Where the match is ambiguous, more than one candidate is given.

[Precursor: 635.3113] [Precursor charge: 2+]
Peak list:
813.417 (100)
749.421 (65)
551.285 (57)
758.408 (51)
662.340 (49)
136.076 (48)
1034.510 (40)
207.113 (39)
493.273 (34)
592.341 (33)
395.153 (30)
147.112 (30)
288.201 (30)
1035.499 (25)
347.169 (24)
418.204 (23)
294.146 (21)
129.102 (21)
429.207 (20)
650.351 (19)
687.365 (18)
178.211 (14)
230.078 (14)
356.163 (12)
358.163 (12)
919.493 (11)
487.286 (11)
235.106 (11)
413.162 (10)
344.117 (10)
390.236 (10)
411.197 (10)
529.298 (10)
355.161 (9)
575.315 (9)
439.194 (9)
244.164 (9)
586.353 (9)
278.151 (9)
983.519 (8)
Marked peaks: y1-H2O = 129.102 | imm(Y) = 136.076 | y1 = 147.112 | b3 = 230.078 | y2 = 294.146 | b5 = 344.117 | b6-H2O = 439.194 | y5-CH4SO = 487.286 | y5 = 551.285 | y6-CH4SO = 586.353 | y6 = 650.351 | y7 = 813.417 | y9 = 983.519
Peptide candidates:
#1 GGDGGIYVGSIM(+15.99)K	99%
Matched intensity: 37% | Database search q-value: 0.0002 | Order not fixed by the main ion series: G1-D3, G9-I11

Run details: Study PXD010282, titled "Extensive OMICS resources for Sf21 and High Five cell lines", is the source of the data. The study covers Spodoptera frugiperda and Trichoplusia ni. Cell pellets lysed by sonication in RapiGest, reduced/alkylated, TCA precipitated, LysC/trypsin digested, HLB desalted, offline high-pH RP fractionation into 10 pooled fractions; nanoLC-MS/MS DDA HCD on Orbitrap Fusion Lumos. The digest was prepared with trypsin. The software merged each recognised isotope cluster into one peak at charge 1.